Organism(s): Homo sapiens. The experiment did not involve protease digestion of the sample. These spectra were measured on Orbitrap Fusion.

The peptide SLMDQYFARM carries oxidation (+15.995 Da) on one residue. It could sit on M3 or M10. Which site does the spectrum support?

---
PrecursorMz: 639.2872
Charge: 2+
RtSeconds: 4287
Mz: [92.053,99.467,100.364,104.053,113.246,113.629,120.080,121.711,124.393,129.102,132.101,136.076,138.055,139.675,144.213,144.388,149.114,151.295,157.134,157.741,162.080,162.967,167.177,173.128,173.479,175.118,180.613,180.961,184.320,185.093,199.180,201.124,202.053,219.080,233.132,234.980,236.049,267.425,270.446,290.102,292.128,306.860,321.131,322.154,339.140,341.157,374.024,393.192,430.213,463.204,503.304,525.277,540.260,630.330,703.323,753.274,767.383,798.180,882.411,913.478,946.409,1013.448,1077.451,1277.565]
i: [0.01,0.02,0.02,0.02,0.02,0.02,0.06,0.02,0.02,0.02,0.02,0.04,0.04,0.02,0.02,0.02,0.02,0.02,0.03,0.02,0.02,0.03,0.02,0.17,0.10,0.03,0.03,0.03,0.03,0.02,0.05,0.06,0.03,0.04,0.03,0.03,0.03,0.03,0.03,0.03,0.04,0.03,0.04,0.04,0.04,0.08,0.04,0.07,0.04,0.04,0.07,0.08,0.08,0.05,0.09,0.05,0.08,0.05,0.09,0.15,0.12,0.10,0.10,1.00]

Site assignment: M10 (SLMDQYFARM(ox)). Fits M10, not M3: y4 at 540.260, y5 at 703.323 and y7 at 946.409.

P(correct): 99%
Interpreted peaks:
322.154,y2
393.192,y3
540.260,y4
703.323,y5
946.409,y7
1077.451,y8
201.124,b2
767.383,y6-CH4SO
882.411,y7-CH4SO
1013.448,y8-CH4SO
173.128,a2
1277.565,precursor
104.053,immonium M
120.080,immonium F
136.076,immonium Y